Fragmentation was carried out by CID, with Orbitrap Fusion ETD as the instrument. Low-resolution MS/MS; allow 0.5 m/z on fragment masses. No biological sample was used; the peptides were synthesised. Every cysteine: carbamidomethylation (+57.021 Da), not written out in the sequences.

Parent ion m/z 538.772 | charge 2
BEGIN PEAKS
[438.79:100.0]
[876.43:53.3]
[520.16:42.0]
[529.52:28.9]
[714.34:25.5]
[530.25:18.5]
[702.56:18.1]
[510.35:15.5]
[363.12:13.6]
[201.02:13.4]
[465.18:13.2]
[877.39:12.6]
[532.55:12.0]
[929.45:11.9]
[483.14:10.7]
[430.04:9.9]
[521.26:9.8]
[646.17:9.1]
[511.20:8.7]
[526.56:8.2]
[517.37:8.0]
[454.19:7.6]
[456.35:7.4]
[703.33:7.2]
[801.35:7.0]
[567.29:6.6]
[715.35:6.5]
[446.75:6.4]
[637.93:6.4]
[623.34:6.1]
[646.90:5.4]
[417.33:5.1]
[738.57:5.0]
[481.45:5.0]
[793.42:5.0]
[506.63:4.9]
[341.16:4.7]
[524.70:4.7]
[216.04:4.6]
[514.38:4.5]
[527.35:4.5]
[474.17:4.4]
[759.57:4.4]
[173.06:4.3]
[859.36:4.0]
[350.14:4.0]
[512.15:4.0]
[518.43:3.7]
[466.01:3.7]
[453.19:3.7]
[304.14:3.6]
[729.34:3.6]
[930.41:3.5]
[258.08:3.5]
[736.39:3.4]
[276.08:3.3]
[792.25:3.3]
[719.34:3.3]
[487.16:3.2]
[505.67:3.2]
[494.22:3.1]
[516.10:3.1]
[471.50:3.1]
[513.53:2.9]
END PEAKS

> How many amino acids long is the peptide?
A total of 9 residues.

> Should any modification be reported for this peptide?
The answer is no.

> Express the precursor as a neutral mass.
(m/z − 1.00728) × 2 = 1075.529 Da.

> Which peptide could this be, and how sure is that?
AEPRLFSQE - very strong, 99%

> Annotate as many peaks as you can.
173.06 [a(2)], 201.02 [b(2)], 258.08 [y(2)-H2O], 276.08 [y(2)], 363.12 [y(3)], 438.79 [y(7)^2], 454.19 [b(4)], 465.18 [b(8)^2], 510.35 [y(4)], 529.52 [prec-H2O^2], 567.29 [b(5)], 623.34 [y(5)], 714.34 [b(6)], 715.35 [b(6) iso1], 801.35 [b(7)], 859.36 [y(7)-NH3], 876.43 [y(7)], 877.39 [y(7) iso1], 929.45 [b(8)], 930.41 [b(8) iso1]

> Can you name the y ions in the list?
y2, y3, y4, y5 and y7.